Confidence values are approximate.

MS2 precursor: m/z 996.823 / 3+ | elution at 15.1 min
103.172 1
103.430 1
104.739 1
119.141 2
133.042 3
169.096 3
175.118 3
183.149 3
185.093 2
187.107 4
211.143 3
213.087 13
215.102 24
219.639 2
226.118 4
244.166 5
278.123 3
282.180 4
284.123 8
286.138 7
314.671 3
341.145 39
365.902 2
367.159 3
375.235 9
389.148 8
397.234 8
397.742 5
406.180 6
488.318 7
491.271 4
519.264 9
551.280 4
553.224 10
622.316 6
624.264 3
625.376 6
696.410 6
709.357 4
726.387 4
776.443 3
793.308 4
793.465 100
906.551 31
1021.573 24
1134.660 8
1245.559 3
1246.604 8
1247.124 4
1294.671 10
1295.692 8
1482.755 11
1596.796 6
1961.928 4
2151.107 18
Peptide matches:
#1 VDAPDPGADPLASSVNGMC(cam)LDIPAHLSIR (very strong)
Modified residues: carbamidomethylation on C19; Theoretical neutral mass: 2987.4481 Da; Neutral mass: 2987.447 Da
Labelled peaks: 175.118 y1; 375.235 y3; 488.318 y4; 625.376 y5; 696.410 y6; 793.465 y7; 397.234 y7^2; 906.551 y8; 1021.573 y9; 1134.660 y10; 1482.755 y13; 1596.796 y14; 2151.107 y20; 215.102 b2; 286.138 b3; 776.443 y7-NH3; 187.107 a2; 169.096 internal-AP; 183.149 internal-PL-CO; 185.093 internal-PD-CO; 211.143 internal-PL; 213.087 internal-PD; 226.118 internal-PGA; 282.180 internal-PLA; 284.123 internal-DAP; 341.145 internal-DPGA; 367.159 internal-PDPG; 389.148 internal-C(cam)LD; 551.280 internal-PGADPL; 553.224 internal-PDPGAD; 133.042 imm(C(cam))

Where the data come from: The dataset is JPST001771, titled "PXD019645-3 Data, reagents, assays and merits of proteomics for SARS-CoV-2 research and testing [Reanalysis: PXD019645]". Cell lysates digested, peptides fractionated into many fractions (possibly stable isotope labelled), analysed by LC-MS/MS on an Orbitrap Fusion Lumos; reanalysed with MaxQuant. Sample conditions: material: cells. Digestion: trypsin. Instrument for these spectra: Orbitrap Fusion Lumos.